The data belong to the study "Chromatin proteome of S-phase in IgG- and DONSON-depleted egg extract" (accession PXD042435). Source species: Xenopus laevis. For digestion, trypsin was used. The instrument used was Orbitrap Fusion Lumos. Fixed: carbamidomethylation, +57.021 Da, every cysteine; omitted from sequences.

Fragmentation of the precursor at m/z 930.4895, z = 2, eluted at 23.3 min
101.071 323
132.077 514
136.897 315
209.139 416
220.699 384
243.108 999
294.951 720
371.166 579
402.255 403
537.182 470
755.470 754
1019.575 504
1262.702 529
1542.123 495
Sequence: NQQEVEIYTPITLSPK - high, 90%
Modified residues: none
Calculated monoisotopic mass: 1858.9676 Da
Precursor mass error: -1.7 ppm
Explained intensity: 43%
Cleavages seen: 4 of 15
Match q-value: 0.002
Taxon: Xenopus laevis
Neutral mass: 1858.964 Da
Residues the ladder does not order: N1-Q2, E4-I7, Y8-T9, P10-K16
Explained peaks:
y7: 755.470
y9: 1019.575
b2: 243.108
b3: 371.166
imm. Q: 101.071